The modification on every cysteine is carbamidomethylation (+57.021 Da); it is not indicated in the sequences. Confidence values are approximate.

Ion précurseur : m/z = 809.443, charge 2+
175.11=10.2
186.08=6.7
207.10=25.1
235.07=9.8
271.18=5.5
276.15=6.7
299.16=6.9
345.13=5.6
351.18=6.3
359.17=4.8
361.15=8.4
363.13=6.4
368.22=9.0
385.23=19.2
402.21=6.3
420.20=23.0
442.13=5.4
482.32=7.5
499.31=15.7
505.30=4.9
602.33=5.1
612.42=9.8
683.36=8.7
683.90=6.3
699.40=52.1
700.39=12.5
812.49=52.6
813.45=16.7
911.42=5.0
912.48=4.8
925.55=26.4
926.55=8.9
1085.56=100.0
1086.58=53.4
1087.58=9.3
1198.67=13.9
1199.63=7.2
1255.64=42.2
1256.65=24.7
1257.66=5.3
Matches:
1) SFQGICIISLNPIR	firm
Mods: only the fixed ones | Formula: C72H120N20O20S | Calculated monoisotopic mass: 1616.8708 Da | Matched intensity: 88% | Protein match: Aminopeptidase N (Tery_0295, Q119P9) | Measured neutral mass: 1616.871 Da | Residues whose order the peaks leave open: S1-F2, P12-I13
Assigned peaks:
1085.56 → y9
1086.58 → y9 iso1
812.49 → y7
699.40 → y6
1255.64 → y11
925.55 → y8
207.10 → a2
1256.65 → y11 iso1
420.20 → b4
385.23 → y3
813.45 → y7 iso1
499.31 → y4
1198.67 → y10
700.39 → y6 iso1
175.11 → y1
612.42 → y5
235.07 → b2
368.22 → y3-NH3
926.55 → y8 iso1
683.36 → y12-H2O++
482.32 → y4-NH3
1199.63 → y10 iso1
363.13 → b3
402.21 → b4-H2O
345.13 → b3-H2O
271.18 → y2-NH3
505.30 → a5

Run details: The sample originates from Trichodesmium erythraeum IMS101. The sample: strain: IMS101. The sample was digested using trypsin. MS used: Orbitrap Fusion. Low-resolution MS/MS; allow 0.5 m/z on fragment masses.